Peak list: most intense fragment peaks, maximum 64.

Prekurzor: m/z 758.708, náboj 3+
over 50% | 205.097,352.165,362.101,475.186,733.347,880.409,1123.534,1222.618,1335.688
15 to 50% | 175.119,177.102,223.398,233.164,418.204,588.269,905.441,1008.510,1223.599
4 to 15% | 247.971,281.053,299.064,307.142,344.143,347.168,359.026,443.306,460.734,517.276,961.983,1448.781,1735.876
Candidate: FGFIDDMIIVDKFSEVAGDR (confidence 99%)
Mods: none | Cleavages seen: 14 of 19 | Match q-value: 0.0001 | Protein: 5-formaminoimidazole-4-carboxamide-1-(Beta)-D-ribofuranosyl 5'-monophosphate ligase (purP1, A0A060HJF9) | Position in protein: 13-32 | Organism: Nitrososphaera viennensis
Peak labels: 205.097: b2; 1222.618: y11; 880.409: y8; 475.186: int IDDM; 352.165: b3; 1123.534: y10; 1335.688: y12; 362.101: int DDM; 733.347: y7; 1008.510: y9; 175.119: y1; 177.102: a2; 418.204: y4; 905.441: y16++; 961.983: y17++; 517.276: y5; 1448.781: y13; 344.143: int IDD; 347.168: y3

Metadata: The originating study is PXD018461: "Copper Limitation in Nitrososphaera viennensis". organism=Nitrososphaera viennensis EN76. Conditions of this sample: strain: EN76; material: cells; treatment: copper limitation (TETA chelator); time: 13 days; extract: TRIzol protein extract. Proteolysis was carried out with trypsin. Acquisition instrument: Q Exactive Plus. Charge deconvolution was applied to those fragments whose charge was readable.